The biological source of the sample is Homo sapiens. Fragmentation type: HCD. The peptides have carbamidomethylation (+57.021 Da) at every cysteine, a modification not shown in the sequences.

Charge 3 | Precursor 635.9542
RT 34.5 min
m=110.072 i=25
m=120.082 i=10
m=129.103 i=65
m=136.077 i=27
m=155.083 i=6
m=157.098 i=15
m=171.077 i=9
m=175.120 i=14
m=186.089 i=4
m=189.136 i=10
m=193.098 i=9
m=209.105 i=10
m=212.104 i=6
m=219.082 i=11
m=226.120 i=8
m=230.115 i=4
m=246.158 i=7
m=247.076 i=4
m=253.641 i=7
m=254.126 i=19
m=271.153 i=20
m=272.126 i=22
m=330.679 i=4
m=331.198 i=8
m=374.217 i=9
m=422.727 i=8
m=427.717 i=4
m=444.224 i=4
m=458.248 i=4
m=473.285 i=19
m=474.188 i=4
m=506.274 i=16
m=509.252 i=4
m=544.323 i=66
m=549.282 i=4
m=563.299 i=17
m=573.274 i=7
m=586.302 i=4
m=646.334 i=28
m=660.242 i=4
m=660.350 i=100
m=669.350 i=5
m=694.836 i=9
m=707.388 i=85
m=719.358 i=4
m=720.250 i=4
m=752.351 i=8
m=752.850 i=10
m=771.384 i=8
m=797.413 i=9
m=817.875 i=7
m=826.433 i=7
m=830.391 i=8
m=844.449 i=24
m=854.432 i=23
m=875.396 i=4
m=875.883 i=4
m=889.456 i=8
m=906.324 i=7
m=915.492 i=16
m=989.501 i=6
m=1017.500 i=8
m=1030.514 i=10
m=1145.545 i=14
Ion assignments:
y1 +R 175.120
y2 +A 246.158
y3 +Q 374.217
y4 +V 473.285
y5 +A 544.323
y6 +Y 707.388
y7 +H 844.449
y7 2+ 422.727
y8 +A 915.492
y8 2+ 458.248
y9 +D 1030.514
y10 +D 1145.545
y10 2+ 573.274
y12 2+ +DK 694.836
y13 2+ +D 752.351
y14 2+ +M 817.875
b2 +GV 157.098
b3 +D 272.126
a2 129.103
internal AH 209.105
internal DM-CO 219.082
internal DM 247.076
internal DDKD 474.188
H immonium 110.072
Y immonium 136.077
y13 2+ isotope 752.850
Match: GVDMDDKDDAHYAVQAR (prob. 99%)
PTMs: none | Formula: C78H120N24O30S | Precursor error: +4.4 ppm | Share of listed intensity explained: 55%